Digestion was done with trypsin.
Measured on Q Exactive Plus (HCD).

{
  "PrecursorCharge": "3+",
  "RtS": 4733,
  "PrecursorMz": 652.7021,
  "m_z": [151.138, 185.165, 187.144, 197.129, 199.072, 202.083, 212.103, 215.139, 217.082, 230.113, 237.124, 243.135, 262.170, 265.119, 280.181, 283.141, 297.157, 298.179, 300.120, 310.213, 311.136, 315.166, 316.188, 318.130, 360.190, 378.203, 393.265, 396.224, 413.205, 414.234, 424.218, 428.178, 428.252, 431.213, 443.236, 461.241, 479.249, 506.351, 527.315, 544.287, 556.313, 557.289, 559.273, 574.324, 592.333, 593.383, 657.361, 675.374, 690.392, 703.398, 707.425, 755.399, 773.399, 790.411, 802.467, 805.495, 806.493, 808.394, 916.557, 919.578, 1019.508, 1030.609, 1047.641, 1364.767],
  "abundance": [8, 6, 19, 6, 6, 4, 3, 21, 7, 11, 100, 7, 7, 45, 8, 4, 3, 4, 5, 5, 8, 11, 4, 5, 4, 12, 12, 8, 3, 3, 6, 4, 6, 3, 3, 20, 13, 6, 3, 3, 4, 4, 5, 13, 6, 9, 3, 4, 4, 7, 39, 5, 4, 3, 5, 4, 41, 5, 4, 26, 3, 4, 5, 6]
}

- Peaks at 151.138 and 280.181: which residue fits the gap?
  Gap: 129.043 | Match: glutamate (E) | Residue mass: 129.043

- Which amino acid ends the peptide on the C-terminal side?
  That is lysine (K).

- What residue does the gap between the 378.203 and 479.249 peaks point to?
  The spacing comes out at 101.046. That corresponds to threonine (T), residue mass 101.048.

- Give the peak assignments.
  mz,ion
151.138,y1
187.144,internal LT-CO
197.129,internal LT-H2O
199.072,internal TD-H2O
202.083,internal NS
212.103,internal TQ-H2O
215.139,internal LT
217.082,internal TD
230.113,internal TQ
237.124,a2
243.135,internal LE
262.170,y2-H2O
265.119,b2
280.181,y2
297.157,internal NSL-H2O
298.179,internal TIT-H2O
300.120,internal TDT-H2O
315.166,internal NSL
316.188,internal TIT
318.130,internal TDT
360.190,b3-H2O
378.203,b3
393.265,y3
414.234,internal LVNS
428.252,internal NSLL
431.213,internal TITD
461.241,b4-H2O
479.249,b4
506.351,y4
574.324,b5-H2O
592.333,b5
593.383,y5
675.374,b6-H2O
690.392,y6-NH3
707.425,y6
806.493,y7
919.578,y8
1019.508,b9-H2O
1030.609,y9-NH3
1047.641,y9
1364.767,y12

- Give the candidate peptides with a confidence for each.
  TYLTITDTQLVNSLLEK[Label:2H(4)] 99%